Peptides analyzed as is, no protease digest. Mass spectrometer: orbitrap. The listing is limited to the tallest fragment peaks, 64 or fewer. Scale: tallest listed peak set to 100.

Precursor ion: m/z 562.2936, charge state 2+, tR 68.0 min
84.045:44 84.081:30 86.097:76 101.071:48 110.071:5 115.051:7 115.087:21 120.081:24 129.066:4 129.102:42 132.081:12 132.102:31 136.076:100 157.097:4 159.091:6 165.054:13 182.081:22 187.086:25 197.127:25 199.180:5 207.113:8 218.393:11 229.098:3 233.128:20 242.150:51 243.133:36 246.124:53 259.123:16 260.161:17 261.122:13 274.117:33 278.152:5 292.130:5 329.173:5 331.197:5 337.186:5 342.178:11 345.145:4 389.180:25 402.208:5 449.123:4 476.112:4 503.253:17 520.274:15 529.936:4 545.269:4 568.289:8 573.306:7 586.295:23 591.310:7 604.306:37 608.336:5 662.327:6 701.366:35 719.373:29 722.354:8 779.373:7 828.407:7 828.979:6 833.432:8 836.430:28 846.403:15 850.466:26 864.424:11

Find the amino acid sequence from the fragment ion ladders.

Precursor m/z = 562.2936, charge = 2+, neutral mass = 1122.573 Da.

The y ladder begins at 19.018 (water plus a proton) and is read from the C-terminus:
y1 132.102: +113.084 = L/I
y2 260.161: +128.059 = Q
y4 520.274: +260.113 = a gap (could be L/I + M(+15.99), or P + Y, in either order)
y(n) 850.466: +330.192 = a gap of unknown composition
What remains between the final y ion and the whole peptide (MH+)? 273.11 = a gap (could be S + W, in either order)

b series, read from the N-terminus, starting from a proton (1.007):
b2 274.117: +273.110 = a gap (could be S + W, in either order)
b3 402.208: +128.091 = K
b4 503.253: +101.045 = T
b5 604.306: +101.053 = T
b6 701.366: +97.060 = P
b7 864.424: +163.058 = Y
Last b ion to MH+ minus water: 241.15 = a gap (could be L/I + Q, in either order)

So far the sequence reads <gap 273.110>KTTPYQL, with masses in place of the unread parts. Mass does not tell L from I, so L stands for either.

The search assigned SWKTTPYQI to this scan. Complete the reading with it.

SW accounts for the 273.110 gap (calc. 273.111).
Total: 1122.571 Da calculated, 1122.573 Da from the precursor.

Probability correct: 99%
Labelled peaks:
| m/z | ion |
|---|---|
| 132.102 | y1 |
| 260.161 | y2 |
| 520.274 | y4 |
| 850.466 | y7 |
| 274.117 | b2 |
| 402.208 | b3 |
| 503.253 | b4 |
| 604.306 | b5 |
| 701.366 | b6 |
| 864.424 | b7 |
| 242.150 | y2-H2O |
| 243.133 | y2-NH3 |
| 833.432 | y7-NH3 |
| 586.295 | b5-H2O |
| 342.178 | b6-H2O 2+ |
| 846.403 | b7-H2O |
| 246.124 | a2 |
| 836.430 | a7 |
| 233.128 | internal PY-CO |
| 261.122 | internal PY |
| 292.130 | internal YQ |
| 331.197 | internal KTT |
| 389.180 | internal PYQ |
| 84.045 | imm Q-NH3 |
| 84.081 | imm K-NH3 |
| 86.097 | imm L/I |
| 101.071 | imm Q |
| 136.076 | imm Y |
| 159.091 | imm W |